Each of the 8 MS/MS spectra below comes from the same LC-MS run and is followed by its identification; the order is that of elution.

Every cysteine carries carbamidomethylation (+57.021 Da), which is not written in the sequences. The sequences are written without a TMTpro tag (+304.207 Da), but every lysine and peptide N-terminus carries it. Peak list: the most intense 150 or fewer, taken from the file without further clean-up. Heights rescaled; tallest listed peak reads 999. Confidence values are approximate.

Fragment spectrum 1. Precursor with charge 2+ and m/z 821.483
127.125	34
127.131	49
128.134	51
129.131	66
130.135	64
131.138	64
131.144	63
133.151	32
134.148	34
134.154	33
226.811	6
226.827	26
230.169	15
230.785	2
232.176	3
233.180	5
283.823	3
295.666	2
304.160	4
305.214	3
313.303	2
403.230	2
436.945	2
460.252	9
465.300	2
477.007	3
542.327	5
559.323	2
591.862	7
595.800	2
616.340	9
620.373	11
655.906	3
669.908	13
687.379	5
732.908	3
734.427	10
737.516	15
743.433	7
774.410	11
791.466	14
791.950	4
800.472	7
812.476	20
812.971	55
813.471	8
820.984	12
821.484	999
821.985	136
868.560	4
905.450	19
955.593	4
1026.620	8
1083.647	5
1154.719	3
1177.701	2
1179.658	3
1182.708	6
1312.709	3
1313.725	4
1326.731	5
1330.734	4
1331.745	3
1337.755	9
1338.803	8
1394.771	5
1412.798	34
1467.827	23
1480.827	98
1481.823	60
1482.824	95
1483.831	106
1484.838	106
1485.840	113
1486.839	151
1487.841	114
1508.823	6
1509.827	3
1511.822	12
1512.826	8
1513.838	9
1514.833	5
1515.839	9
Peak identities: 304.160 [y2], 403.230 [y3], 460.252 [y4], 559.323 [y5], 616.340 [y6], 687.379 [y7], 774.410 [y8], 905.450 [y9], 737.516 [b1], 868.560 [b2], 955.593 [b3], 1026.620 [b4], 1083.647 [b5], 542.327 [b5^2], 1182.708 [b6], 591.862 [b6^2], 620.373 [b7^2], 1338.803 [b8], 669.908 [b8^2], 734.427 [b9^2], 1154.719 [a6], 812.476 [precursor-H2O^2], 812.971 [precursor-NH3^2], 821.484 [precursor^2], 305.214 [cleaved tag], 127.125 [reporter ion], 127.131 [reporter ion], 128.134 [reporter ion], 129.131 [reporter ion], 130.135 [reporter ion], 131.138 [reporter ion], 131.144 [reporter ion], 133.151 [reporter ion], 134.148 [reporter ion], 134.154 [reporter ion], 813.471 [precursor-NH3^2 M+1], 821.985 [precursor^2 M+1]
Best hit: KMSAGVGVER [confident, 99%]
Cleavages seen: 9 of 9
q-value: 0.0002
Taxon: Bdellovibrio bacteriovorus
Measured neutral mass: 1640.951 Da

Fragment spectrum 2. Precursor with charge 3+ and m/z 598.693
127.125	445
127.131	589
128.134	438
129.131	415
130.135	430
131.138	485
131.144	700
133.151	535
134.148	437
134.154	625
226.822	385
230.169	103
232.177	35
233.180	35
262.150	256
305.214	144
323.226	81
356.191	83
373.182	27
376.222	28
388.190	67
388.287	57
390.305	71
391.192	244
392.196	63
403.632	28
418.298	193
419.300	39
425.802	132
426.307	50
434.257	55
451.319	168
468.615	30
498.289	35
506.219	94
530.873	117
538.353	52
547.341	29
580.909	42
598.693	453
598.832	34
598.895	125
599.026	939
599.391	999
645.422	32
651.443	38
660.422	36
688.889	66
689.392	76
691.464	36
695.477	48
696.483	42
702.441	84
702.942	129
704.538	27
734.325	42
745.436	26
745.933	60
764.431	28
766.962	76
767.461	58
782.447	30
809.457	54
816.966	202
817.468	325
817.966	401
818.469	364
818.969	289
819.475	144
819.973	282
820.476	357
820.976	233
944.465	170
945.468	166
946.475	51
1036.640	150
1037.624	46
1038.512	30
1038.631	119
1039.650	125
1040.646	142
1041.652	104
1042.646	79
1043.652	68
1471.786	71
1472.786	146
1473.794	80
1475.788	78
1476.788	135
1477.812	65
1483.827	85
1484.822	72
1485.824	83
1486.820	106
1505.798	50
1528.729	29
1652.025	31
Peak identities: 262.150 [y2], 391.192 [y3], 506.219 [y4], 734.325 [y6], 944.465 [y8], 688.889 [y9^2], 418.298 [b1], 425.802 [b2^2], 530.873 [b4^2], 702.441 [b7^2], 766.962 [b8^2], 373.182 [y3-H2O], 390.305 [a1], 598.693 [precursor^3], 305.214 [cleaved tag], 127.125 [reporter ion], 127.131 [reporter ion], 128.134 [reporter ion], 129.131 [reporter ion], 130.135 [reporter ion], 131.138 [reporter ion], 131.144 [reporter ion], 133.151 [reporter ion], 134.148 [reporter ion], 134.154 [reporter ion], 392.196 [y3 M+1], 419.300 [b1 M+1], 426.307 [b2^2 M+1], 599.026 [precursor^3 M+1], 689.392 [y9^2 M+1], 702.942 [b7^2 M+1], 767.461 [b8^2 M+1], 945.468 [y8 M+1], 946.475 [y8 M+2]
Best hit: IKPLVEDESR [confident, 99%]
Cleavages seen: 6 of 9
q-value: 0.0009
Taxon: Bdellovibrio bacteriovorus
Measured neutral mass: 1793.057 Da

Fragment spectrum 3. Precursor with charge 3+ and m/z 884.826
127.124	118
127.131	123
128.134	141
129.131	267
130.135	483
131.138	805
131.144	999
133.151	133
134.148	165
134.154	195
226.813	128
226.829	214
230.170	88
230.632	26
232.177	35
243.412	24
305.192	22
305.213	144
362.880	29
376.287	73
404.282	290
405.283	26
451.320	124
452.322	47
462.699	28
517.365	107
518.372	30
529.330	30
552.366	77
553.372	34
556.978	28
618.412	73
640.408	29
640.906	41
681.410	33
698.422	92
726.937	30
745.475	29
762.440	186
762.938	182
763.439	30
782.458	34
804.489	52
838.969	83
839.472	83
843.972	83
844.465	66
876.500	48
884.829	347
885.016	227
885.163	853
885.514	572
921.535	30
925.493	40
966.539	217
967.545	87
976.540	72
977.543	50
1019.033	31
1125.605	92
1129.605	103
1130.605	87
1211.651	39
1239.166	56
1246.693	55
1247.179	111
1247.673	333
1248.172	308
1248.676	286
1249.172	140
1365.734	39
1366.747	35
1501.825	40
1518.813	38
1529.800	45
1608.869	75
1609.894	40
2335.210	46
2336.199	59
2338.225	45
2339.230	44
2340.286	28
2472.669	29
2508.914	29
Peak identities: 451.320 [y1], 552.366 [y2], 681.410 [y3], 782.458 [y4], 966.539 [y6], 1129.605 [y7], 838.969 [y9^2], 404.282 [b1], 517.365 [b2], 618.412 [b3], 804.489 [b4], 976.540 [b6], 762.440 [b8^2], 843.972 [b9^2], 376.287 [a1], 884.829 [precursor^3], 305.213 [cleaved tag], 127.124 [reporter ion], 127.131 [reporter ion], 128.134 [reporter ion], 129.131 [reporter ion], 130.135 [reporter ion], 131.138 [reporter ion], 131.144 [reporter ion], 133.151 [reporter ion], 134.148 [reporter ion], 134.154 [reporter ion], 405.283 [b1 M+1], 452.322 [y1 M+1], 518.372 [b2 M+1], 553.372 [y2 M+1], 762.938 [b8^2 M+1], 763.439 [b8^2 M+2], 839.472 [y9^2 M+1], 885.163 [precursor^3 M+1], 967.545 [y6 M+1], 977.543 [b6 M+1], 1130.605 [y7 M+1]
Best hit: VITWGDKDYPSTETK [confident, 99%]
Cleavages seen: 11 of 14
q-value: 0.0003
Taxon: Bdellovibrio bacteriovorus
Measured neutral mass: 2651.456 Da

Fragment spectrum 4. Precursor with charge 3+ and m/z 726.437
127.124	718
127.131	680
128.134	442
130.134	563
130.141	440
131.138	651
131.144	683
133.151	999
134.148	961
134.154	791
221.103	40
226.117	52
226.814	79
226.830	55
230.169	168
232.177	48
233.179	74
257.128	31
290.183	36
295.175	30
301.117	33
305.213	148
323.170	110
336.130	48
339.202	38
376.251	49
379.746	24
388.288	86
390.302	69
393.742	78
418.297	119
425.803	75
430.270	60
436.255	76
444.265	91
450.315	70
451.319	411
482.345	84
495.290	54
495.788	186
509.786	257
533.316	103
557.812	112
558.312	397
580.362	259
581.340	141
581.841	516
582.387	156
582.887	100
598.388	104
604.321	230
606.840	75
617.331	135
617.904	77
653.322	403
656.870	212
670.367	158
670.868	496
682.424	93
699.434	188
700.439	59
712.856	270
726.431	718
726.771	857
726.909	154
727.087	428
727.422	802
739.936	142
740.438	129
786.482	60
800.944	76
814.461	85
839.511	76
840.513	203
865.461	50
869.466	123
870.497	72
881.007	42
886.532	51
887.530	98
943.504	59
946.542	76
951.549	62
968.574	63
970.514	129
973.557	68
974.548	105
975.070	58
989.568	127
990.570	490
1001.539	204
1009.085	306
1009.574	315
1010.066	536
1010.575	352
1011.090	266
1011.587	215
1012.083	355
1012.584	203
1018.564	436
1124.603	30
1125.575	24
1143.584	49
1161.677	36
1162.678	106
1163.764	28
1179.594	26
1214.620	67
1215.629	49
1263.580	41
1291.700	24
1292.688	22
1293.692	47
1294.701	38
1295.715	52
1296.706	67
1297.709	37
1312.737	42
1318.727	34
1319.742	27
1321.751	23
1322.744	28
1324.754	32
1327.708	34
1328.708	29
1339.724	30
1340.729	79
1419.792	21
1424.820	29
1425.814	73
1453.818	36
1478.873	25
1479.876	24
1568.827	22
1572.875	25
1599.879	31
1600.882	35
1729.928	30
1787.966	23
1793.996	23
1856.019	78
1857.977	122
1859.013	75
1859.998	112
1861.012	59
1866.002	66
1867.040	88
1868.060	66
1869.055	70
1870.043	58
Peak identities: 451.319 [y1], 598.388 [y2], 699.434 [y3], 814.461 [y4], 943.504 [y5], 1143.584 [y7], 1214.620 [y8], 1327.708 [y9], 418.297 [b1], 425.803 [b2^2], 482.345 [b3^2], 1163.764 [b5], 582.387 [b5^2], 617.904 [b6^2], 682.424 [b7^2], 1478.873 [b8], 739.936 [b8^2], 1125.575 [y7-H2O], 390.302 [a1], 305.213 [cleaved tag], 127.124 [reporter ion], 127.131 [reporter ion], 128.134 [reporter ion], 130.134 [reporter ion], 130.141 [reporter ion], 131.138 [reporter ion], 131.144 [reporter ion], 133.151 [reporter ion], 134.148 [reporter ion], 134.154 [reporter ion], 582.887 [b5^2 M+1], 700.439 [y3 M+1], 740.438 [b8^2 M+1], 1215.629 [y8 M+1], 1328.708 [y9 M+1], 1479.876 [b8 M+1]
Best hit: IKLAEAEDTFK [probable, 90%]
Cleavages seen: 10 of 10
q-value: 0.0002
Taxon: Bdellovibrio bacteriovorus
Measured neutral mass: 2176.289 Da
Likely interfering peptide: RVPETMPPQLFEK (3+), giving 580.362 [y2], 786.482 [b4], 840.513 [y4], 887.530 [b5], 968.574 [y5], 1018.564 [b6], 1162.678 [y7], 1340.729 [b9], 1453.818 [b10], 1600.882 [b11], 1729.928 [b12]

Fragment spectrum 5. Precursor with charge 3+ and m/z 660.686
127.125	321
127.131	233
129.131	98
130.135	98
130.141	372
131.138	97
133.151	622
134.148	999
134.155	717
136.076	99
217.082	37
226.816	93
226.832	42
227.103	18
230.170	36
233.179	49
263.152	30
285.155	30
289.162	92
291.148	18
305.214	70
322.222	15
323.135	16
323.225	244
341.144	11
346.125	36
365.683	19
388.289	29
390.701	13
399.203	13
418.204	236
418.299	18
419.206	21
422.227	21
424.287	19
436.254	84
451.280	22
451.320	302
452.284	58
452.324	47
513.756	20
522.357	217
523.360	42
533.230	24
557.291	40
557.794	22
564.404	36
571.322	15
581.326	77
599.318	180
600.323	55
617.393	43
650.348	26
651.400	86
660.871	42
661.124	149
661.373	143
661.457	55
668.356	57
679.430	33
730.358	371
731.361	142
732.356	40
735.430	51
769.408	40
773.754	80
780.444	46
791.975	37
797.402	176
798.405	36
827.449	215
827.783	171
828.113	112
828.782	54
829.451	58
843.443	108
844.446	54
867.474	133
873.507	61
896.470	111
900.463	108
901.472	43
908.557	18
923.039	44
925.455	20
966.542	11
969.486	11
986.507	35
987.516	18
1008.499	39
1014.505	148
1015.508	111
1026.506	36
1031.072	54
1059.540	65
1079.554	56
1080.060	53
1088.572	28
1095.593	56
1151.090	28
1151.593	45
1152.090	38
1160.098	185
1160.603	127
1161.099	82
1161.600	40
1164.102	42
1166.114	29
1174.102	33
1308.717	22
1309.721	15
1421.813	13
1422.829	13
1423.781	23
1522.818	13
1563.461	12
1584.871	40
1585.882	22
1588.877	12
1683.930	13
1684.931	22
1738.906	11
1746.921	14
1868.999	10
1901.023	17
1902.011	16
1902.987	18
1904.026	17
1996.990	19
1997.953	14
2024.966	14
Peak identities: 451.320 [y1], 522.357 [y2], 651.400 [y3], 780.444 [y4], 867.474 [y5], 966.542 [y6], 436.254 [b1], 599.318 [b2], 730.358 [b3], 843.443 [b4], 900.463 [b5], 1014.505 [b6], 571.322 [a2], 986.507 [a6], 285.155 [internal-IGN], 346.125 [internal-SEE], 136.076 [imm(Y)], 305.214 [cleaved tag], 127.125 [reporter ion], 127.131 [reporter ion], 129.131 [reporter ion], 130.135 [reporter ion], 130.141 [reporter ion], 131.138 [reporter ion], 133.151 [reporter ion], 134.148 [reporter ion], 134.155 [reporter ion], 452.324 [y1 M+1], 523.360 [y2 M+1], 600.323 [b2 M+1], 731.361 [b3 M+1], 844.446 [b4 M+1], 901.472 [b5 M+1], 987.516 [a6 M+1], 1015.508 [b6 M+1]
Best hit: MYMIGNVSEEAK [confident, 99%]
Cleavages seen: 11 of 11
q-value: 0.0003
Taxon: Bdellovibrio bacteriovorus
Measured neutral mass: 1979.036 Da

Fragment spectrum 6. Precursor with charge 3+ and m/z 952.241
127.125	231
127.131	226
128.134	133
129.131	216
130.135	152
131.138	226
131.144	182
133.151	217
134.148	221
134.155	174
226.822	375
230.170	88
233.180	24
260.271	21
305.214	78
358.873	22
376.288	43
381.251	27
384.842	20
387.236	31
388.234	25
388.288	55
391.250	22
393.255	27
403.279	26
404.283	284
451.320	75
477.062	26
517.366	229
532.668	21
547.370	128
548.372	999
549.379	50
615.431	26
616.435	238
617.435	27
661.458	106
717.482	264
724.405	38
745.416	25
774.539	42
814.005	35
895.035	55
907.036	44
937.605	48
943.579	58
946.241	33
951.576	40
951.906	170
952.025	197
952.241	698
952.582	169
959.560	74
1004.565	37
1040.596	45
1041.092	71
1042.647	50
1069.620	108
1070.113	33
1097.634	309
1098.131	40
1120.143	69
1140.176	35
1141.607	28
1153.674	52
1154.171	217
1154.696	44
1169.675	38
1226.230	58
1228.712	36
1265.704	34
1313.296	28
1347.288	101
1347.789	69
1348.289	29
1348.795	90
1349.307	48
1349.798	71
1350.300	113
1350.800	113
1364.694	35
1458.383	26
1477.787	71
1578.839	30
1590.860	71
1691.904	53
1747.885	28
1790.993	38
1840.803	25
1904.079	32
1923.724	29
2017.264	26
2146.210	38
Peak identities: 451.320 [y1], 548.372 [y2], 661.458 [y3], 774.539 [y4], 937.605 [y5], 814.005 [y8^2], 907.036 [y10^2], 1069.620 [y13^2], 1120.143 [y14^2], 1169.675 [y15^2], 1226.230 [y16^2], 404.283 [b1], 517.366 [b2], 616.435 [b3], 717.482 [b4], 943.579 [b6], 1042.647 [b7], 1228.712 [b9], 895.035 [b11^2], 959.560 [b12^2], 1041.092 [b13^2], 1097.634 [b14^2], 1154.171 [b15^2], 376.288 [a1], 946.241 [precursor-H2O^3], 952.241 [precursor^3], 305.214 [cleaved tag], 127.125 [reporter ion], 127.131 [reporter ion], 128.134 [reporter ion], 129.131 [reporter ion], 130.135 [reporter ion], 131.138 [reporter ion], 131.144 [reporter ion], 133.151 [reporter ion], 134.148 [reporter ion], 134.155 [reporter ion], 549.379 [y2 M+1], 617.435 [b3 M+1], 952.582 [precursor^3 M+1], 1070.113 [y13^2 M+1], 1098.131 [b14^2 M+1]
Best hit: VIVTPEVGEQKEYLIPK [confident, 99%]
Cleavages seen: 13 of 16
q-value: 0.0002
Taxon: Bdellovibrio bacteriovorus
Measured neutral mass: 2853.701 Da

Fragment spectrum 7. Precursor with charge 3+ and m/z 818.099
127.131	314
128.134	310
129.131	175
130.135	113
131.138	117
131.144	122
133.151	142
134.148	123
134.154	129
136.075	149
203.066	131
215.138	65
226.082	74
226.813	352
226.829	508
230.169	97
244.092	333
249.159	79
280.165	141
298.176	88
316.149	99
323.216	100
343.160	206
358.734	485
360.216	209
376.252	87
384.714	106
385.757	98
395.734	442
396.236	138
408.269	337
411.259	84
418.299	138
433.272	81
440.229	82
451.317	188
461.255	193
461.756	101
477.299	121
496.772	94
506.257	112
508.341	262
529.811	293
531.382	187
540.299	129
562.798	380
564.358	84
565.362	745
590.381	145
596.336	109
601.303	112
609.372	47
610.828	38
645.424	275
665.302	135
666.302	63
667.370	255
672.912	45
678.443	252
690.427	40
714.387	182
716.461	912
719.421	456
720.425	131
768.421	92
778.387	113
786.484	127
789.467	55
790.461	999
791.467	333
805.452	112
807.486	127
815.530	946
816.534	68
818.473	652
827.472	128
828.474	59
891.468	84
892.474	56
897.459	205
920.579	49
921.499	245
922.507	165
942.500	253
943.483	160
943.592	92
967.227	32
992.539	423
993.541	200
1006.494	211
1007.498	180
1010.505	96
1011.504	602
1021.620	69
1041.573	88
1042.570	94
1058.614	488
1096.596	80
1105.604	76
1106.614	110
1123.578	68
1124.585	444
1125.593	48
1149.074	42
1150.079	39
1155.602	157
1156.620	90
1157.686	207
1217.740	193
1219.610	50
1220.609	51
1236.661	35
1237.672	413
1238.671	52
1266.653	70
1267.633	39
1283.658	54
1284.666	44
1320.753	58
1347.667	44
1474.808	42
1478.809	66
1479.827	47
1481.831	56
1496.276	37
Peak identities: 665.302 [y5], 778.387 [y6], 891.468 [y7], 1006.494 [y8], 1219.610 [y10], 1347.667 [y11], 376.252 [b1], 477.299 [b2], 590.381 [b3], 719.421 [b4], 790.461 [b5], 921.499 [b6], 992.539 [b7], 714.387 [y6-CH4SO], 827.472 [y7-CH4SO], 942.500 [y8-CH4SO], 1041.573 [y9-CH4SO], 1155.602 [y10-CH4SO], 601.303 [y10-H2O^2], 127.131 [reporter ion], 128.134 [reporter ion], 129.131 [reporter ion], 130.135 [reporter ion], 131.138 [reporter ion], 131.144 [reporter ion], 133.151 [reporter ion], 134.148 [reporter ion], 134.154 [reporter ion], 666.302 [y5 M+1], 720.425 [b4 M+1], 791.467 [b5 M+1], 828.474 [y7-CH4SO M+1], 892.474 [y7 M+1], 922.507 [b6 M+1], 993.541 [b7 M+1], 1007.498 [y8 M+1], 1042.570 [y9-CH4SO M+1], 1220.609 [y10 M+1]
Best hit: ATLEAMALQNVDILNTM[Oxidation]QR [confident, 99%]
Cleavages seen: 13 of 18
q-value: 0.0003
Taxon: Bdellovibrio bacteriovorus
Measured neutral mass: 2451.275 Da

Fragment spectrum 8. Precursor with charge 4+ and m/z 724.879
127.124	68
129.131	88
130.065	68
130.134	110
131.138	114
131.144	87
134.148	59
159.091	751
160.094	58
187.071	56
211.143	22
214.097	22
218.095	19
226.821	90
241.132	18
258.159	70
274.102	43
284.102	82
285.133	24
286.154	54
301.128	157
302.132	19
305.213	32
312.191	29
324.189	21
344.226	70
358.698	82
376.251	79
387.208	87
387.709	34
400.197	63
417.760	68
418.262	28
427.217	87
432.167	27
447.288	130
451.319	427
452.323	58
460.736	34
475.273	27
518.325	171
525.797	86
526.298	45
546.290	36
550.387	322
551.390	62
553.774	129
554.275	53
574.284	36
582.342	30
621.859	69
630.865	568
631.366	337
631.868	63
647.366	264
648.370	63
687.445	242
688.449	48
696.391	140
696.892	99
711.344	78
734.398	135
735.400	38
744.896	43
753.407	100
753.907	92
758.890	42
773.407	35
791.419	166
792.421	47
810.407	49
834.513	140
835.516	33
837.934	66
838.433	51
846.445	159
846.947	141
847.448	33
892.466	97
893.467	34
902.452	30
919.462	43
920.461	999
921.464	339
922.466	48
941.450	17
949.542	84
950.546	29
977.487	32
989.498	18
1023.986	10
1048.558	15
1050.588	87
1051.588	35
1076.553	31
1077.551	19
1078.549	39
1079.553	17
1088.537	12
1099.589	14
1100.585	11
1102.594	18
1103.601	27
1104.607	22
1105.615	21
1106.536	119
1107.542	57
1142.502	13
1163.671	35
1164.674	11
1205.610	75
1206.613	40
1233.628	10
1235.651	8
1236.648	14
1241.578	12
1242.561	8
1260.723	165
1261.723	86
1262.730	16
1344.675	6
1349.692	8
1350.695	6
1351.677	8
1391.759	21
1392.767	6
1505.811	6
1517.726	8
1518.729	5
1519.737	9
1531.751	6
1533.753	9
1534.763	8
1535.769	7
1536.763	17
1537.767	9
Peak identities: 451.319 [y1], 550.387 [y2], 687.445 [y3], 344.226 [y3^2], 834.513 [y4], 417.760 [y4^2], 949.542 [y5], 475.273 [y5^2], 1050.588 [y6], 525.797 [y6^2], 1163.671 [y7], 582.342 [y7^2], 1260.723 [y8], 630.865 [y8^2], 1391.759 [y9], 696.391 [y9^2], 1505.811 [y10], 753.407 [y10^2], 846.445 [y11^2], 376.251 [b1], 447.288 [b2], 518.325 [b3], 647.366 [b4], 734.398 [b5], 791.419 [b6], 920.461 [b7], 1106.536 [b8], 1205.610 [b9], 621.859 [y8-H2O^2], 744.896 [y10-NH3^2], 837.934 [y11-NH3^2], 773.407 [b6-H2O], 902.452 [b7-H2O], 1088.537 [b8-H2O], 892.466 [a7], 1078.549 [a8], 187.071 [internal-GE], 211.143 [internal-PL], 258.159 [internal-WV-CO], 274.102 [internal-ESG], 285.133 [internal-FH], 286.154 [internal-WV], 301.128 [internal-WN], 312.191 [internal-PLT], 400.197 [internal-VWN], 427.217 [internal-PLTD], 432.167 [internal-WNM], 574.284 [internal-PLTDF], 711.344 [internal-PLTDFH], 159.091 [imm(W)], 305.213 [cleaved tag], 127.124 [reporter ion], 129.131 [reporter ion], 130.134 [reporter ion], 131.138 [reporter ion], 131.144 [reporter ion], 134.148 [reporter ion], 160.094 [imm(W) M+1], 302.132 [internal-WN M+1], 418.262 [y4^2 M+1], 452.323 [y1 M+1], 526.298 [y6^2 M+1], 551.390 [y2 M+1], 631.366 [y8^2 M+1], 631.868 [y8^2 M+2], 648.370 [b4 M+1], 688.449 [y3 M+1], 696.892 [y9^2 M+1], 735.400 [b5 M+1], 753.907 [y10^2 M+1], 792.421 [b6 M+1], 835.516 [y4 M+1], 838.433 [y11-NH3^2 M+1], 846.947 [y11^2 M+1], 847.448 [y11^2 M+2], 893.467 [a7 M+1], 921.464 [b7 M+1], 922.466 [b7 M+2], 950.546 [y5 M+1], 1051.588 [y6 M+1], 1079.553 [a8 M+1], 1107.542 [b8 M+1], 1164.674 [y7 M+1], 1206.613 [b9 M+1], 1261.723 [y8 M+1], 1262.730 [y8 M+2], 1392.767 [y9 M+1]
Best hit: AAAESGEWVWNMPLTDFHVK [confident, 99%]
Cleavages seen: 19 of 19
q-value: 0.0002
Taxon: Bdellovibrio bacteriovorus
Measured neutral mass: 2895.487 Da

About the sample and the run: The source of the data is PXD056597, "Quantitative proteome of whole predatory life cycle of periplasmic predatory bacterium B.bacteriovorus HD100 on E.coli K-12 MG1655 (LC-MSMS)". The sample material stems from Bdellovibrio bacteriovorus HD100. Sample details: strain: HD100 and K-12 MG1655; material: cell pellet; genotype: wild type; medium: Ca/HEPES buffer. The sample was digested using trypsin. The experiment used Orbitrap Fusion Lumos as its mass spectrometer.